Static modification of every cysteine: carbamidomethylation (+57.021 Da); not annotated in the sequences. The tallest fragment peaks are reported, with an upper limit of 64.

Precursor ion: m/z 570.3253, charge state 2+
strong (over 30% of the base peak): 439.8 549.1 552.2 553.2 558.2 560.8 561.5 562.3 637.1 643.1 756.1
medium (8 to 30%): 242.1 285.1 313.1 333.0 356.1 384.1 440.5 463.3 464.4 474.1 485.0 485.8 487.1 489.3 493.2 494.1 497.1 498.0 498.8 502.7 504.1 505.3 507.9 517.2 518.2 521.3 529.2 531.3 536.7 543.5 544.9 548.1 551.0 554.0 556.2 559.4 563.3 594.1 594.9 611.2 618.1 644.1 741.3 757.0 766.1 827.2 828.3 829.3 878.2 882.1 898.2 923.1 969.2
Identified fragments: 333.0 = y3+ | 529.2 = y5+ | 643.1 = y6+ | 756.1 = y7+ | 827.2 = y8+ | 898.2 = y9+ | 969.2 = y10+ | 485.0 = y10++ | 242.1 = b3+ | 384.1 = b5+ | 497.1 = b6+ | 611.2 = b7+ | 594.1 = b7-NH3+ | 356.1 = a5+ | 313.1 = b4+ or y6-H2O++ | 561.5 = prec-H2O++ | 644.1 = y6+ M+1 | 757.0 = y7+ M+1 | 828.3 = y8+ M+1
Peptide: VAAAALNPVDAK
Confidence in the match: 99%
Mods: none
Theoretical neutral mass: 1138.6346 Da
Precursor mass error: +1.2 ppm
Bond coverage: 7 of 11
Observed mass: 1138.636 Da

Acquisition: Proteolytic enzyme: trypsin. Method used for fragmentation: CID. MS2 resolution: low (0.5 m/z tolerance).